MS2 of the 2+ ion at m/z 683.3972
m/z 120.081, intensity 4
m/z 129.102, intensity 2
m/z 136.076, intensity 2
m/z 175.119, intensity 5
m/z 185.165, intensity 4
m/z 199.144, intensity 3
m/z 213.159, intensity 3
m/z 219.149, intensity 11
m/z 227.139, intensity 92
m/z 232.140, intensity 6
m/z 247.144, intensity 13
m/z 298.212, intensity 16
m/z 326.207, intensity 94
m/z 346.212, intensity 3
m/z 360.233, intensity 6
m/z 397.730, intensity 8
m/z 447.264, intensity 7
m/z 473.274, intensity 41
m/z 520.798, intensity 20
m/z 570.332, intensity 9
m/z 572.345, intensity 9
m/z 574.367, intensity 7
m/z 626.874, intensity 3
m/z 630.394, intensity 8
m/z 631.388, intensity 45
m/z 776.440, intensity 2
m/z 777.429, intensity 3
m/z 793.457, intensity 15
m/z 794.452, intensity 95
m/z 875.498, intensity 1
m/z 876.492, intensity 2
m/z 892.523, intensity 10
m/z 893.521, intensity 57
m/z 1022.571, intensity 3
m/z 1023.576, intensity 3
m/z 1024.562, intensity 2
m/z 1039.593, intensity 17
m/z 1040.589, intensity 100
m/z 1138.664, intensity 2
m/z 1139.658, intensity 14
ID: (+42.01)-ALVFVYGTLKRG, secure, 99%
Modified residues: acetylation on the N-terminus
Chemical formula: C65H104N16O16
Intensity explained: 92%
Cleavages seen: 9 of 11
From protein: Gamma-glutamylaminecyclotransferase (GGACT, Q9BVM4)
Precursor neutral mass: 1364.780 Da
Order not shown by the fragments: T8-L9, R11-G12
Peak annotations: 232.140 (y2), 360.233 (y3), 574.367 (y5), 631.388 (y6), 794.452 (y7), 397.730 (y7++), 893.521 (y8), 447.264 (y8++), 1040.589 (y9), 520.798 (y9++), 1139.658 (y10), 570.332 (y10++), 626.874 (y11++), 227.139 (b2), 326.207 (b3), 473.274 (b4), 572.345 (b5), 776.440 (y7-H2O), 777.429 (y7-NH3), 876.492 (y8-NH3), 1022.571 (y9-H2O), 199.144 (a2), 298.212 (a3), 185.165 (int LV-CO), 213.159 (int LV), 219.149 (int VF-CO), 247.144 (int VF), 346.212 (int VFV), 120.081 (imm F), 136.076 (imm Y), 1023.576 (y9-H2O isotope)

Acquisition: The analysed material came from Homo sapiens. The technique used to fragment the peptides was HCD.